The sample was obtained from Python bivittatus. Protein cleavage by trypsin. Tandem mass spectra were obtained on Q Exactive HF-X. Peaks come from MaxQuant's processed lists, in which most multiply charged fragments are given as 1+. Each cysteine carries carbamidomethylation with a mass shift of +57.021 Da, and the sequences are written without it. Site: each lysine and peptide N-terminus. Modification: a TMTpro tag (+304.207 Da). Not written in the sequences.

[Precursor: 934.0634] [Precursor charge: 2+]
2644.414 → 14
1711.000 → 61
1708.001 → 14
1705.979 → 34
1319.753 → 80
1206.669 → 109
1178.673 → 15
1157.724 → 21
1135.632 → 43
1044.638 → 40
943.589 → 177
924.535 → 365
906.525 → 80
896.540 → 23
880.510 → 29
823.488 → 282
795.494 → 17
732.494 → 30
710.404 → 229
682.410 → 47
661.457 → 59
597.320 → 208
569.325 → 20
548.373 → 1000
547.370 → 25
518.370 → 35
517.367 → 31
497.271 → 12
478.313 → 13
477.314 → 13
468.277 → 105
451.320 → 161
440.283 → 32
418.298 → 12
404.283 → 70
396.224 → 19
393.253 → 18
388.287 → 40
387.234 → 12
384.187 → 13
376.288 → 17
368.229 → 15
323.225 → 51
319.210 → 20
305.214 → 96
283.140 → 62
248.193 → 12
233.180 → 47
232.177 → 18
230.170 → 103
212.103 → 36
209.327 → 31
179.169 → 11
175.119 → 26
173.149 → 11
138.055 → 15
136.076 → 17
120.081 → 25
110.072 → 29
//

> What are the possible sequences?
YEILTPNAIPK (confident, 99%)

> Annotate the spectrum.
548.373  y2
924.535  b5
823.488  b4
710.404  b3
597.320  b2
943.589  y6
451.320  y1
1206.669  b8
468.277  b1
305.214  whole tag
1319.753  b9
906.525  b5-H2O
283.140  PNA internal
661.457  y3
682.410  a3
1135.632  b7
1044.638  y7
212.103  PN internal
440.283  a1
732.494  y4
896.540  a5
1157.724  y8
569.325  a2
396.224  PNAI internal
795.494  a4
136.076  Y immonium
1178.673  a8
384.187  TPNA internal

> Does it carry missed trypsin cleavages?
Zero.

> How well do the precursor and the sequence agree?
The expected m/z is 934.0629, making the error +0.6 ppm.

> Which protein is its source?
Myosin-10-like isoform X1 (LOC103062396, A0A9F5IRA6), residues 739 to 749; number of other genes with the same peptide: 2.